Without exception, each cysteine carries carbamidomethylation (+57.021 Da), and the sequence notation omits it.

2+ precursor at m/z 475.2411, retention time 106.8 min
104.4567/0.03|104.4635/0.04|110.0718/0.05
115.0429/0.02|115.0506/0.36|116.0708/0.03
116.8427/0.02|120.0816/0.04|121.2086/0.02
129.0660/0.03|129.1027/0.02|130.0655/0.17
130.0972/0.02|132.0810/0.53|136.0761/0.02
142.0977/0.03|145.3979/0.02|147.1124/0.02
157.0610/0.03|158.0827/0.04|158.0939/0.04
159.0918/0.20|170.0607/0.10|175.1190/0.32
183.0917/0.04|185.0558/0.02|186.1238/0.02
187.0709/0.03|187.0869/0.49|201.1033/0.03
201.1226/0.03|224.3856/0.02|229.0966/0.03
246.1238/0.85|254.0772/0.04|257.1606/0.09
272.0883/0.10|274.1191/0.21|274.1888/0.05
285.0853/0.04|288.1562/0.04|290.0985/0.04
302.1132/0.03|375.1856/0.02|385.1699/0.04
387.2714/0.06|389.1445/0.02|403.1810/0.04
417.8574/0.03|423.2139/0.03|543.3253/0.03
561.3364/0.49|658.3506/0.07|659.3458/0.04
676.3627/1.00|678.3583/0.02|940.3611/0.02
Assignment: SWDSSLVR
Assignment confidence: 0.99
Mods: none; Formula: C41H64N12O14; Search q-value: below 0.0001; Protein's organism: Bordetella bronchiseptica
Ion assignments:
104.4567/0.03 [unassigned]|104.4635/0.04 [unassigned]|110.0718/0.05 [unassigned]
115.0429/0.02 [unassigned]|115.0506/0.36 [unassigned]|116.0708/0.03 [unassigned]
116.8427/0.02 [unassigned]|120.0816/0.04 [unassigned]|121.2086/0.02 [unassigned]
129.0660/0.03 [unassigned]|129.1027/0.02 [unassigned]|130.0655/0.17 [unassigned]
130.0972/0.02 [unassigned]|132.0810/0.53 [unassigned]|136.0761/0.02 [unassigned]
142.0977/0.03 [unassigned]|145.3979/0.02 [unassigned]|147.1124/0.02 [unassigned]
157.0610/0.03 [unassigned]|158.0827/0.04 [unassigned]|158.0939/0.04 [y1-NH3]
159.0918/0.20 [immonium W]|170.0607/0.10 [unassigned]|175.1190/0.32 [y1]
183.0917/0.04 [unassigned]|185.0558/0.02 [unassigned]|186.1238/0.02 [unassigned]
187.0709/0.03 [unassigned]|187.0869/0.49 [unassigned]|201.1033/0.03 [unassigned]
201.1226/0.03 [int SL]|224.3856/0.02 [unassigned]|229.0966/0.03 [unassigned]
246.1238/0.85 [a2]|254.0772/0.04 [unassigned]|257.1606/0.09 [y2-NH3]
272.0883/0.10 [int DSS-H2O]|274.1191/0.21 [b2]|274.1888/0.05 [y2]
285.0853/0.04 [unassigned]|288.1562/0.04 [int SSL]|290.0985/0.04 [int DSS]
302.1132/0.03 [int WD]|375.1856/0.02 [unassigned]|385.1699/0.04 [unassigned]
387.2714/0.06 [y3]|389.1445/0.02 [b3]|403.1810/0.04 [int DSSL]
417.8574/0.03 [unassigned]|423.2139/0.03 [y7-NH3++]|543.3253/0.03 [y5-H2O]
561.3364/0.49 [y5]|658.3506/0.07 [y6-H2O]|659.3458/0.04 [unassigned]
676.3627/1.00 [y6]|678.3583/0.02 [unassigned]|940.3611/0.02 [unassigned]

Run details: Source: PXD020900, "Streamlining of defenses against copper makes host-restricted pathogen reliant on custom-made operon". The specimen is from Bordetella bronchiseptica. Protein cleavage by trypsin. Acquisition instrument: Q Exactive.